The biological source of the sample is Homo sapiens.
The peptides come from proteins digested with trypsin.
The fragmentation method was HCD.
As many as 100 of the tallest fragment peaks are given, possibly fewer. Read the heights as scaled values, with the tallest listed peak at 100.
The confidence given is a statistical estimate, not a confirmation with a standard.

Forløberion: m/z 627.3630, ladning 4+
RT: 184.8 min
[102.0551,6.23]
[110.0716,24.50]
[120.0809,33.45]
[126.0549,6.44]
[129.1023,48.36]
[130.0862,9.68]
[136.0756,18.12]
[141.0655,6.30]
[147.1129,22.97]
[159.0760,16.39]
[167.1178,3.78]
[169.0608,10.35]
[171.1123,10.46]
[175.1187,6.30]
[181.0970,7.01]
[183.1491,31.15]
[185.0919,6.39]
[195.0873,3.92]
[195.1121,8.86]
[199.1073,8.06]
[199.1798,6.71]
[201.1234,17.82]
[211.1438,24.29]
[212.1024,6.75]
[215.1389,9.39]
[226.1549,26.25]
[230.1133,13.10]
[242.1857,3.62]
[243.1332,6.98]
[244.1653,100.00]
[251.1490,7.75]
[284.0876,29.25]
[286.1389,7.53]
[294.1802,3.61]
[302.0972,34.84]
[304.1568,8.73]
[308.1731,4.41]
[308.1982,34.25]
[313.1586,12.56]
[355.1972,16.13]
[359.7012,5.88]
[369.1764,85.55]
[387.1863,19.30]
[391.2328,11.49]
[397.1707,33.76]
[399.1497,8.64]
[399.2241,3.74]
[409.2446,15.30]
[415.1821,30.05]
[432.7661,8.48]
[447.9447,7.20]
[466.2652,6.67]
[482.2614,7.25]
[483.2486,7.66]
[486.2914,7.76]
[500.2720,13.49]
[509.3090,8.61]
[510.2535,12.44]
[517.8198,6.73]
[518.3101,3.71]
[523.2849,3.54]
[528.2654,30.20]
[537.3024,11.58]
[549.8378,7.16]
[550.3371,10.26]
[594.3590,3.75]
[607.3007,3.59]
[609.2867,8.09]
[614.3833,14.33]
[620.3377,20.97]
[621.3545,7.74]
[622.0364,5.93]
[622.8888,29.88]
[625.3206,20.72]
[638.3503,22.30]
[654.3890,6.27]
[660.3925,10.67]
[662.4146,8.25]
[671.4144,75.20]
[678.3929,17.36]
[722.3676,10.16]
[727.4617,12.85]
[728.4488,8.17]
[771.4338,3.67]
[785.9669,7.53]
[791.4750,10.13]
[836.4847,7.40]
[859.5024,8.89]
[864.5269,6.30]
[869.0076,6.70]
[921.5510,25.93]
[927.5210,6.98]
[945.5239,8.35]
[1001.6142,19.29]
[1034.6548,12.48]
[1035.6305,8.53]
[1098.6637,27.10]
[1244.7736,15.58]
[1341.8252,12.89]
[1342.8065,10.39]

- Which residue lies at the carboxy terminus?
  K = lysine.

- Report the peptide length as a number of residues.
  24 amino acid residues.

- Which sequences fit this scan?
  EGDIIPPLTGATPPLIGHLKLEPK, near certain, 99%

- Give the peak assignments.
  - y(2)+, 244.1653
- y(12)++, 671.4144
- y(1)-H2O+, 129.1023
- b(3)+, 302.0972
- internal IPP, 308.1982
- b(4)-H2O+, 397.1707
- internal IP-CO, 183.1491
- b(5)+, 528.2654
- b(4)+, 415.1821
- y(11)++, 622.8888
- b(3)-H2O+, 284.0876
- y(2)-H2O+, 226.1549
- y(8)+, 921.5510
- immonium H, 110.0716
- internal IP, 211.1438
- y(1)+, 147.1129
- b(6)+, 625.3206
- a(4)+, 387.1863
- a(2)+, 159.0760
- y(3)-H2O+, 355.1972
- y(11)+, 1244.7736
- internal PPLT, 409.2446
- y(5)+, 614.3833
- a(5)+, 500.2720
- internal TGA, 230.1133
- y(12)+, 1341.8252
- y(6)+, 727.4617
- b(5)-H2O+, 510.2535
- internal PPLTGA, 537.3024
- y(19)+++, 660.3925
- internal IG, 171.1123
- b(2)-H2O+, 169.0608
- b(7)+, 722.3676
- y(1)-NH3+, 130.0862
- internal LT, 215.1389
- internal PP, 195.1121
- y(9)-NH3++, 509.3090
- y(7)++, 432.7661
- y(12)-H2O++, 662.4146
- internal TP, 199.1073
- y(4)+, 486.2914
- internal HL, 251.1490
- internal GDI, 286.1389
- y(15)++, 785.9669
- y(16)++, 836.4847
- y(12)+++, 447.9447
- internal TP-H2O, 181.0970
- internal LE, 243.1332
- internal TGA-H2O, 212.1024
- y(9)++, 517.8198
- internal PPLTG, 466.2652
- y(7)+, 864.5269
- a(1)+, 102.0551
- internal IGH, 308.1731
- internal GH, 195.0873
- internal PP-CO, 167.1178
- internal GDII, 399.2241
- internal PLIGH, 518.3101
- internal LK, 242.1857
- b(6)-H2O+, 607.3007